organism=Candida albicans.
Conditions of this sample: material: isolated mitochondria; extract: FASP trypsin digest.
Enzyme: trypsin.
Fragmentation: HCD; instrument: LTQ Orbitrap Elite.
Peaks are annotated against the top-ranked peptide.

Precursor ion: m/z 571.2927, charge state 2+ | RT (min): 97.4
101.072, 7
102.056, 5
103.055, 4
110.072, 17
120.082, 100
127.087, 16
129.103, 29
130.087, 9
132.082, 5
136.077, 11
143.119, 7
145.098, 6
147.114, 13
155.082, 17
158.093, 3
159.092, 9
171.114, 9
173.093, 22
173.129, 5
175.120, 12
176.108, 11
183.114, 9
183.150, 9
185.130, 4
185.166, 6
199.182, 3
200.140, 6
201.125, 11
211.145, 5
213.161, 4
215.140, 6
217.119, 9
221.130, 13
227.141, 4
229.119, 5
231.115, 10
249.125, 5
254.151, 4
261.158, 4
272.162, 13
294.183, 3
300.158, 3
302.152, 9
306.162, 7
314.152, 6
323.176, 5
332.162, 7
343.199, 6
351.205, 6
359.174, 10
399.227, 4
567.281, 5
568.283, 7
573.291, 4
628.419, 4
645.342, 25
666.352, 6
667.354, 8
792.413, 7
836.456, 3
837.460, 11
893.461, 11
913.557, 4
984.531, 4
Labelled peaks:
- 175.12: y1 +R
- 306.16: y2 +M
- 645.34: y5 +PIE
- 323.18: y5++
- 792.41: y6 +F
- 893.46: y7 +T
- 249.13: b2 +FT
- 158.09: y1-NH3
- 231.12: b2-H2O
- 332.16: b3-H2O
- 221.13: a2
- 102.06: Imm-E
- 120.08: Imm-F
Best match: FTTFPIEMR (confidence 0.99)
Monoisotopic mass: 1140.5638 Da
Mass error: +6.2 ppm
Matched intensity: 34%
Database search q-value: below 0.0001
Source protein: Large ribosomal subunit protein mL40 (CAALFM_C108520CA, Q59QC1)
Protein positions: 117-125
Taxon: Candida albicans
Measured neutral mass: 1140.571 Da
Order taken from the database: F1-T2, P5-E7